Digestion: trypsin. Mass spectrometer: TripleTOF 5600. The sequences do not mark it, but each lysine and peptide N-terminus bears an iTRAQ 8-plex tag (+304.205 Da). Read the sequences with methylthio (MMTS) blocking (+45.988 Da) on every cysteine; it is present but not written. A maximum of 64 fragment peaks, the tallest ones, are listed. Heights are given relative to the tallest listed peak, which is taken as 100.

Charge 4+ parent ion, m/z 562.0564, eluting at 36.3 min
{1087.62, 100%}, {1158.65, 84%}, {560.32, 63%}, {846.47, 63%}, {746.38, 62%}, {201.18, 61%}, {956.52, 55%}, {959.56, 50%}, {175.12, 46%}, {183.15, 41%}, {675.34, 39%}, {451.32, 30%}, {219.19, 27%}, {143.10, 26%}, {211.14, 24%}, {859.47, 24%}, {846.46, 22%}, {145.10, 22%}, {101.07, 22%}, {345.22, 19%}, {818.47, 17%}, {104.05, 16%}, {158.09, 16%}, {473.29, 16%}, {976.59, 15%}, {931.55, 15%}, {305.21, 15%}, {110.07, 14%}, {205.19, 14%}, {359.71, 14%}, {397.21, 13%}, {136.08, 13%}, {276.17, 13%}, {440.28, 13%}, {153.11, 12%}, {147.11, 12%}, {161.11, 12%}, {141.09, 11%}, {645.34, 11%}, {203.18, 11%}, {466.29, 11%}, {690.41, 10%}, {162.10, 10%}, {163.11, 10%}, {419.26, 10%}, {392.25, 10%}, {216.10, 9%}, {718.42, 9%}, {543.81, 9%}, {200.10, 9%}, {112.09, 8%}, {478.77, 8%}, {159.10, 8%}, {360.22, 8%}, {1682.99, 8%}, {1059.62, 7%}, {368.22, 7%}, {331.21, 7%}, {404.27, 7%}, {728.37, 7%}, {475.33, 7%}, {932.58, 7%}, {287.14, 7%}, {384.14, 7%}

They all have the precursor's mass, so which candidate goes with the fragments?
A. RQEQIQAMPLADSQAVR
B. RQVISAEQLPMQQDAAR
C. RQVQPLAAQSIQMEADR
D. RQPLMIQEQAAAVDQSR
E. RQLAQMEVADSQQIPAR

Choice A, RQEQIQAMPLADSQAVR. Matching b and y ions: 16 for A, 2 for B, 1 for C, 3 for D and 1 for E.

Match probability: 0.99
Labelled peaks: Q immonium 101.07, M immonium 104.05, R-NH3 immonium 112.09, y1 175.12, int PL-CO 183.15, int QA 200.10, int PL 211.14, int SQ 216.10, int SQA 287.14, tag ion 305.21, y3 345.22, b3++ 359.71, int PLAD 397.21, y4 473.29, y9++ 478.77, y5 560.32, b8++ 645.34, y6 675.34, a3 690.41, b3 718.42, y7-H2O 728.37, y7 746.38, a4 818.47, b4 846.47, y8 859.47, y9 956.52, b5 959.56, a6 1059.62, b6 1087.62, b7 1158.65